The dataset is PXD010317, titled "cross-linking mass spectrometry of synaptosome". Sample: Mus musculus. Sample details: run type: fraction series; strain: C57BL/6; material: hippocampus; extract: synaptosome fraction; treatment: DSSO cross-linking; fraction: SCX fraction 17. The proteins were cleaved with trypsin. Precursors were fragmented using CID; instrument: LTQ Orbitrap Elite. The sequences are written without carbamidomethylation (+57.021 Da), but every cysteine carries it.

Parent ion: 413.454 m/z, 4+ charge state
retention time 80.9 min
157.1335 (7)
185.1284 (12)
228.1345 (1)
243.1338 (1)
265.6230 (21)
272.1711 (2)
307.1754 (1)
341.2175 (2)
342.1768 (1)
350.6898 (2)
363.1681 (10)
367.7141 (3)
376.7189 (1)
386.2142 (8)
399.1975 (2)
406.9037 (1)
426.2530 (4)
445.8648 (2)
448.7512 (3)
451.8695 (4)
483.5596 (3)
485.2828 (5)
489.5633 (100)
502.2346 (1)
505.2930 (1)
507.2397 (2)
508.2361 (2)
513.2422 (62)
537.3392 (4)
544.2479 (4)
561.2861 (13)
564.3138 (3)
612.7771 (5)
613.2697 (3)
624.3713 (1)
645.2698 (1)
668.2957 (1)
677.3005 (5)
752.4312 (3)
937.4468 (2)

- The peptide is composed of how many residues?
  The peptide has 14 residues.

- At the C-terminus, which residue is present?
  It is lysine (K).

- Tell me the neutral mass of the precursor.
  (m/z − 1.00728) × 4 = 1649.787 Da.

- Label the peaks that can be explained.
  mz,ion
157.1335,a2
185.1284,b2
243.1338,internal-LE
265.6230,y4++
363.1681,y9+++
399.1975,y3
451.8695,y11+++
489.5633,y12+++
502.2346,b13+++
513.2422,y13+++
544.2479,y9++
561.2861,b10++
564.3138,b5
612.7771,y10++
645.2698,y5
668.2957,y11-H2O++
677.3005,y11++

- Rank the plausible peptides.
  {"IALEHPMLTDMHDK": 0.99}

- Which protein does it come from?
  Muskelin (Mkln1, O89050), residues 202 to 215.